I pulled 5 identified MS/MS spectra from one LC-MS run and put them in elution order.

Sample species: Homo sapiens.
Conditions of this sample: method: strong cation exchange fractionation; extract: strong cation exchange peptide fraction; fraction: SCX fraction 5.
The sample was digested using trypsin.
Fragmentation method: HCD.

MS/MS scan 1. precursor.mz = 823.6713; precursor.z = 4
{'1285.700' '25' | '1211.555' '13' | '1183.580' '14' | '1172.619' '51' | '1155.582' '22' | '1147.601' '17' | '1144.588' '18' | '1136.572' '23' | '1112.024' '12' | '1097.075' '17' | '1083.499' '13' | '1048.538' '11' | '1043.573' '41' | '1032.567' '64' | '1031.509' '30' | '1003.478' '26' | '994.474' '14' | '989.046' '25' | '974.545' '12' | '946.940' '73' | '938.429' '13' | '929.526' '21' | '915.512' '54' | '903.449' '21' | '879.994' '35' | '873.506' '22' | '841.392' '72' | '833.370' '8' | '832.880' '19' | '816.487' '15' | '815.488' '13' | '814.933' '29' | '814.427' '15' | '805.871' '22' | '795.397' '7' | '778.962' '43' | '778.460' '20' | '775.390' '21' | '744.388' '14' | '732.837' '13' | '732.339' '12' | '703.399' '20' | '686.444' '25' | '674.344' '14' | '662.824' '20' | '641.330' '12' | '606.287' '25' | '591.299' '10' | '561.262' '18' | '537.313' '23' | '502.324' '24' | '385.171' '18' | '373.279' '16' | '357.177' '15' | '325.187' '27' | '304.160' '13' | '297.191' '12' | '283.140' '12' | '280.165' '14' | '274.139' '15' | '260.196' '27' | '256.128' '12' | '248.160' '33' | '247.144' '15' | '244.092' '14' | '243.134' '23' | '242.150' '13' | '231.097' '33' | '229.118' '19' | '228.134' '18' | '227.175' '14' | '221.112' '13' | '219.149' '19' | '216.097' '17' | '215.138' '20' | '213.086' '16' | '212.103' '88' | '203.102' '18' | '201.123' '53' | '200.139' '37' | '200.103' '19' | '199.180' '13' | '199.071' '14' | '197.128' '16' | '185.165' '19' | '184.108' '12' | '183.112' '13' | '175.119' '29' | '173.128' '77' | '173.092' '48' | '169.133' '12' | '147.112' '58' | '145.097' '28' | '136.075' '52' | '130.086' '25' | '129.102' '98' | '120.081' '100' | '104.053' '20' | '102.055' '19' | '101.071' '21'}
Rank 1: AKYGKDATNVGDEGGFAPNILENNEALELLK via the M+1 peak, probability 90%
Modifications: none
Bonds covered: 16 of 30
Peak identities:
y1+ 147.112
y2+ 260.196
y3+ 373.279
y4+ 502.324
y6+ 686.444
y7+ 815.488
y8+ 929.526
y9+ 1043.573
y10+ 1172.619
y11+ 1285.700
b2+ 200.139
b10+ 1048.538
b15++ 732.339
b16++ 805.871
b17++ 841.392
b17+++ 561.262
b19++ 946.940
b20++ 1003.478
y1-H2O+ 129.102
y1-NH3+ 130.086
y10-NH3+ 1155.582
b2-NH3+ 183.112
b10-NH3+ 1031.509
b17-NH3++ 832.880
b19-NH3++ 938.429
b20-H2O++ 994.474
internal-EGG 244.092
internal-APN 283.140
internal-PNI 325.187
internal-LEN 357.177
imm(E) 102.055
imm(F) 120.081
imm(Y) 136.075
b15++ isotope 732.837
y7+ isotope 816.487

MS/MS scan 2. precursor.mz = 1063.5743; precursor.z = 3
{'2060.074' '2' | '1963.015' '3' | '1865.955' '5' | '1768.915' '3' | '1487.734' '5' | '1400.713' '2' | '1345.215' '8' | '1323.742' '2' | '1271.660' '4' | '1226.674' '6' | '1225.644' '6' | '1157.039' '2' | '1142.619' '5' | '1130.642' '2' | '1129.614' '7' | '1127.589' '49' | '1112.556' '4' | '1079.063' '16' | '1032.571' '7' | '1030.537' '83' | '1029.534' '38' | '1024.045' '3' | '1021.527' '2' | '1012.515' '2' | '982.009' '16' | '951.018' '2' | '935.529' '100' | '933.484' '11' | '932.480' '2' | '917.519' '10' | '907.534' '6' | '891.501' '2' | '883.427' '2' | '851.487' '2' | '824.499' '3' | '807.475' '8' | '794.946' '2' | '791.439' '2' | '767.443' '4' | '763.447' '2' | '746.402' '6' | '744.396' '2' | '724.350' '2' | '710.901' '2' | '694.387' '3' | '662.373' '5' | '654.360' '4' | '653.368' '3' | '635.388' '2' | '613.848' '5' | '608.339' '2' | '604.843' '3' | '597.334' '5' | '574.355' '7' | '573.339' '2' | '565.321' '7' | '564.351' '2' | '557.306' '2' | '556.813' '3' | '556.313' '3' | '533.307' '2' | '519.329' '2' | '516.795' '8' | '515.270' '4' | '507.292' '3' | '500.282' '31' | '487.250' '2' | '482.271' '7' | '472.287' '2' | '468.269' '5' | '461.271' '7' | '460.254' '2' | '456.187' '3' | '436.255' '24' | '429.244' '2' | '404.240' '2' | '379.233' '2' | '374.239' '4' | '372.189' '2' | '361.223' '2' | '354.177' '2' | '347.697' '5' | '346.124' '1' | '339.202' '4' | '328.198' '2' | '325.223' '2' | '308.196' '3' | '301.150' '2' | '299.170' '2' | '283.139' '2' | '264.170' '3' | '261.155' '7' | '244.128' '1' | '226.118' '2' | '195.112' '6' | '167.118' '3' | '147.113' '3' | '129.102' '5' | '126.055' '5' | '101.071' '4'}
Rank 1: KAQTAPPLQPPPPPPALSEELPWGDLSLNK, probability 99%
Modifications: none
Bonds covered: 25 of 29
Peak identities:
y1+ 147.113
y2+ 261.155
y3+ 374.239
y4+ 461.271
y5+ 574.355
y7+ 746.402
y8+ 932.480
y9+ 1029.534
y9++ 515.270
y10+ 1142.619
y11+ 1271.660
y12+ 1400.713
y13+ 1487.734
y16+ 1768.915
y17+ 1865.955
y17++ 933.484
y18+ 1963.015
y18++ 982.009
y19+ 2060.074
y19++ 1030.537
y20++ 1079.063
y21++ 1127.589
y25++ 1345.215
b3+ 328.198
b4+ 429.244
b5+ 500.282
b6+ 597.334
b6++ 299.170
b7+ 694.387
b7++ 347.697
b8+ 807.475
b8++ 404.240
b9+ 935.529
b9++ 468.269
b10++ 516.795
b11++ 565.321
b12++ 613.848
b13+ 1323.742
b13++ 662.373
b14++ 710.901
b16++ 794.946
b17++ 851.487
b20++ 1024.045
y1-H2O+ 129.102
y2-NH3+ 244.128
y9-NH3+ 1012.515
y19-H2O++ 1021.527
b5-H2O+ 482.271
b9-H2O+ 917.519
b11-H2O++ 556.313
b11-NH3++ 556.813
b12-H2O++ 604.843
b13-H2O++ 653.368
b19-NH3++ 951.018
a5+ 472.287
a9+ 907.534
internal-PP-CO 167.118
internal-PP 195.112
internal-QP 226.118
internal-AQT-H2O 283.139
internal-AQT 301.150
internal-PPL 308.196
internal-PLQ 339.202
internal-SEE 346.124
internal-AQTA 372.189
internal-APPL 379.233
internal-PPLQ 436.255
internal-PWGD 456.187
internal-PPPPA 460.254
internal-PPLQP 533.307
internal-PPPPPA 557.306
internal-PPPPAL 573.339
imm(Q) 101.071

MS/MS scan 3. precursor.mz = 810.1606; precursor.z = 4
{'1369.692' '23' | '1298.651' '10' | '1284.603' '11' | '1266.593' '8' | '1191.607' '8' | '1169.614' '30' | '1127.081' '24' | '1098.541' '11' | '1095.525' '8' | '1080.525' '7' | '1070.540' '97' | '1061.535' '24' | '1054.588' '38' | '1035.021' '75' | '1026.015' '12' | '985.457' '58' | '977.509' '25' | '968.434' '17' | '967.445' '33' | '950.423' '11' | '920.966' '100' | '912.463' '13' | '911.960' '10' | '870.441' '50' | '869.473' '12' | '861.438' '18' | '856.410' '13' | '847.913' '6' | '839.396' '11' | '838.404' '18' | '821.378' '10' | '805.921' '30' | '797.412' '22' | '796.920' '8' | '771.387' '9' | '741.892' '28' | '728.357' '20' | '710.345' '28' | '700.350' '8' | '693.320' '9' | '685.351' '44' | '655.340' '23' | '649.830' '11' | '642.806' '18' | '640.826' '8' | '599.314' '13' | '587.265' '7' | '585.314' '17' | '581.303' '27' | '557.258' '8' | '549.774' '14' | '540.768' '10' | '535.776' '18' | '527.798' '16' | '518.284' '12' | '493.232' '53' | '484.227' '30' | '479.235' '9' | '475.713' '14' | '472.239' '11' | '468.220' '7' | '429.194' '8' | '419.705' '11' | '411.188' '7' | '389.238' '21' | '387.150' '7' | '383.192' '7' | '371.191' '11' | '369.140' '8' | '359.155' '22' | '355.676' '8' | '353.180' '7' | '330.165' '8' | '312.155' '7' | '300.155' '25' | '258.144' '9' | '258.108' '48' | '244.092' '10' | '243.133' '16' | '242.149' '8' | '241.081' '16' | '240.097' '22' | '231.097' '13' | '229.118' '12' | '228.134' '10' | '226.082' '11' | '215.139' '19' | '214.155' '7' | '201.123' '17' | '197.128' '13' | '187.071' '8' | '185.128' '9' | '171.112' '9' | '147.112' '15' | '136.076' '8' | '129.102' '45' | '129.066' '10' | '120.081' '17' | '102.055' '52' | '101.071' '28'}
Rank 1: ENKNLEQEIADLTEQIAEN(+0.98)GKTIHELEK, probability 99%
Modifications: deamidation on N19
Bonds covered: 20 of 27
Peak identities:
y1+ 147.112
y3+ 389.238
y4+ 518.284
y5+ 655.340
y7+ 869.473
y9+ 1054.588
y9++ 527.798
y10+ 1169.614
y10++ 585.314
y11+ 1298.651
y11++ 649.830
y12+ 1369.692
y12++ 685.351
y13++ 741.892
y14++ 805.921
y15++ 870.441
y16++ 920.966
y17++ 977.509
y19++ 1070.540
y20++ 1127.081
y21++ 1191.607
b2+ 244.092
b5+ 599.314
b6+ 728.357
b7+ 856.410
b8+ 985.457
b8++ 493.232
b9+ 1098.541
b9++ 549.774
b11+ 1284.603
b11++ 642.806
y1-H2O+ 129.102
y2-H2O+ 258.144
y11-H2O++ 640.826
y14-H2O++ 796.920
y14-NH3++ 797.412
y15-H2O++ 861.438
y16-H2O++ 911.960
y19-H2O++ 1061.535
b2-H2O+ 226.082
b4-H2O+ 468.220
b5-H2O+ 581.303
b6-H2O+ 710.345
b6-H2O++ 355.676
b7-H2O+ 838.404
b7-H2O++ 419.705
b8-H2O+ 967.445
b8-NH3+ 968.434
b8-H2O++ 484.227
b9-H2O+ 1080.525
b9-H2O++ 540.768
b11-H2O+ 1266.593
a1+ 102.055
internal-IA 185.128
internal-AD 187.071
internal-LT-H2O 197.128
internal-DL-CO 201.123
internal-QI-CO 214.155
internal-LT 215.139
internal-NL 228.134
internal-DL 229.118
internal-TE 231.097
internal-EQ-H2O 240.097
internal-QI 242.149
internal-LE 243.133
internal-EQ 258.108
internal-IAD 300.155
internal-DLT-H2O 312.155
internal-DLT 330.165
internal-LEQ-H2O 353.180
internal-TEQ 359.155
internal-EQE-H2O 369.140
internal-LEQ 371.191
internal-EQE 387.150
internal-EIAD 429.194
internal-LTEQ 472.239
imm(Q) 101.071
y16-H2O++ isotope 912.463

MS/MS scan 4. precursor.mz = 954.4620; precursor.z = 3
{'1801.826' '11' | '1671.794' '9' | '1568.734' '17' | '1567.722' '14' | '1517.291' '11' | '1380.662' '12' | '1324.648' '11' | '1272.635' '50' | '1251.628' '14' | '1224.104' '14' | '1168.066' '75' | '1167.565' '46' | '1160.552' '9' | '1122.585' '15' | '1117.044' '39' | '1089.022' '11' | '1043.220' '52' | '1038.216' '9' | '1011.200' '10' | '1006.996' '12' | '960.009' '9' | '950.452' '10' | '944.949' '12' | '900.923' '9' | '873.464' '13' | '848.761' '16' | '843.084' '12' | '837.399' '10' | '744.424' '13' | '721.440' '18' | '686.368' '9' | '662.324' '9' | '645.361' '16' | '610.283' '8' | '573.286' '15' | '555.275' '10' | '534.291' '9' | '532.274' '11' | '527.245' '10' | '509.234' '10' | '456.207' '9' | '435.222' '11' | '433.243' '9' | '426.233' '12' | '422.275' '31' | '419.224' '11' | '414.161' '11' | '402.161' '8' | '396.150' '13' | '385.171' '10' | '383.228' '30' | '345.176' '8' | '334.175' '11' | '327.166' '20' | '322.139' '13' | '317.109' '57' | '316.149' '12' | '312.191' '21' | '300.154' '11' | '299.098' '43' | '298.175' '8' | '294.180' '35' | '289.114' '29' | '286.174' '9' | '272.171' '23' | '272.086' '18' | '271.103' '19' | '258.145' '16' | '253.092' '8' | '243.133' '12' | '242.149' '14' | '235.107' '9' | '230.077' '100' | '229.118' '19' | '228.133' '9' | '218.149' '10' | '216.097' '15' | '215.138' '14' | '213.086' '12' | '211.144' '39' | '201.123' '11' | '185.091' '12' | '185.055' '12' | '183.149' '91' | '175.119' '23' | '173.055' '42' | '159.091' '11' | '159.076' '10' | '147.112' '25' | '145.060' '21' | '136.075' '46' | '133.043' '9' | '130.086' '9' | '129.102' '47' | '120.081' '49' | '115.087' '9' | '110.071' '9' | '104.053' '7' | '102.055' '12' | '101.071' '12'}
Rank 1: DGGSPITGYLVEYQEEGTQDWIKFK via the M+1 peak, probability 90%
Modifications: none
Bonds covered: 17 of 24
Peak identities:
y1+ 147.112
y2+ 294.180
y3+ 422.275
y5+ 721.440
y9+ 1122.585
y10+ 1251.628
y11+ 1380.662
y13+ 1671.794
y14++ 900.923
y15++ 950.452
y16++ 1006.996
y18++ 1117.044
y19++ 1167.565
y20++ 1224.104
y21++ 1272.635
b2+ 173.055
b3+ 230.077
b4+ 317.109
b5+ 414.161
b6+ 527.245
y1-H2O+ 129.102
y1-NH3+ 130.086
b4-H2O+ 299.098
b5-H2O+ 396.150
b6-H2O+ 509.234
b7-H2O+ 610.283
a2+ 145.060
a4+ 289.114
internal-TG 159.076
internal-PI-CO 183.149
internal-SP 185.091
internal-VE-CO 201.123
internal-PI 211.144
internal-IT 215.138
internal-VE 229.118
internal-SPI 298.175
internal-PIT 312.191
internal-TGY 322.139
internal-GYL 334.175
internal-GTQD 402.161
internal-GYLV 433.243
internal-ITGY 435.222
internal-PITGY 532.274
internal-PITGYL 645.361
imm(Q) 101.071
imm(E) 102.055
imm(F) 120.081
imm(Y) 136.075
imm(W) 159.091
y19++ isotope 1168.066

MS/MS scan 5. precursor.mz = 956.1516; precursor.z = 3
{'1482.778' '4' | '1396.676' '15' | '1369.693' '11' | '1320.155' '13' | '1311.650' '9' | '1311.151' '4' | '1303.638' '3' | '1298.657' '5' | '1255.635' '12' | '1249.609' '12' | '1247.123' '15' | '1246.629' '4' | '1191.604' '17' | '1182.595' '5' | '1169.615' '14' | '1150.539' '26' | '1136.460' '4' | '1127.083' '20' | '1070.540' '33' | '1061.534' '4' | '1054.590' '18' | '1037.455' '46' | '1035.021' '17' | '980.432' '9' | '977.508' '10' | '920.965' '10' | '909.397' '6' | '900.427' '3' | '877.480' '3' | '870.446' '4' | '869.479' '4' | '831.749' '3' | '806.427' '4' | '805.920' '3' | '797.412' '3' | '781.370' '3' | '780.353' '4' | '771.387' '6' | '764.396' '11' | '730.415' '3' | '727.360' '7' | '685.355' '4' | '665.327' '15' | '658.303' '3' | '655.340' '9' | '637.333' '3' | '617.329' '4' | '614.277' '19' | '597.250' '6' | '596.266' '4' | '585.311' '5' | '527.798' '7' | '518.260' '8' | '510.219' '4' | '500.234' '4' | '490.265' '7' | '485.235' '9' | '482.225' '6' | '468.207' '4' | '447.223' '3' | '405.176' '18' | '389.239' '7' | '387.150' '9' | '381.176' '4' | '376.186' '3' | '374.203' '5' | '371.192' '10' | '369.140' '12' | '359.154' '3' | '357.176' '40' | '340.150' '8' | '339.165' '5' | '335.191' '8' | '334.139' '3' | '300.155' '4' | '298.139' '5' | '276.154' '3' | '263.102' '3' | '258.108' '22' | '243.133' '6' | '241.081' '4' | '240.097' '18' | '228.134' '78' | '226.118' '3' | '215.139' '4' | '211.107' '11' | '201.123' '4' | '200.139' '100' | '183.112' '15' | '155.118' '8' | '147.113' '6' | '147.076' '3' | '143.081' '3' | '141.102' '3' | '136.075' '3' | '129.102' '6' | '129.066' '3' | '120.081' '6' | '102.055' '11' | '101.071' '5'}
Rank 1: NLEQEIADLTEQIAEN(+0.98)GKTIHELEK, probability 99%
Modifications: deamidation on N16
Bonds covered: 20 of 24
Peak identities:
y1+ 147.113
y2+ 276.154
y3+ 389.239
y5+ 655.340
y7+ 869.479
y9+ 1054.590
y9++ 527.798
y10+ 1169.615
y10++ 585.311
y11+ 1298.657
y12+ 1369.693
y12++ 685.355
y13+ 1482.778
y14++ 805.920
y15++ 870.446
y16++ 920.965
y17++ 977.508
y18++ 1035.021
y19++ 1070.540
y20++ 1127.083
y21++ 1191.604
y22++ 1255.635
y23++ 1320.155
b2+ 228.134
b3+ 357.176
b4+ 485.235
b5+ 614.277
b6+ 727.360
y1-H2O+ 129.102
y5-H2O+ 637.333
y14-NH3++ 797.412
y19-H2O++ 1061.534
y21-H2O++ 1182.595
y22-H2O++ 1246.629
y22-NH3++ 1247.123
y23-H2O++ 1311.151
y23-NH3++ 1311.650
b2-NH3+ 211.107
b3-H2O+ 339.165
b3-NH3+ 340.150
b4-NH3+ 468.207
b5-H2O+ 596.266
b5-NH3+ 597.250
b7-NH3+ 781.370
a2+ 200.139
internal-LT 215.139
internal-EQ-H2O 240.097
internal-LE 243.133
internal-EQ 258.108
internal-IAD 300.155
internal-TEQ 359.154
internal-EQE-H2O 369.140
internal-LEQ 371.192
internal-EQE 387.150
internal-LEQE 500.234
imm(Q) 101.071
imm(E) 102.055
y14++ isotope 806.427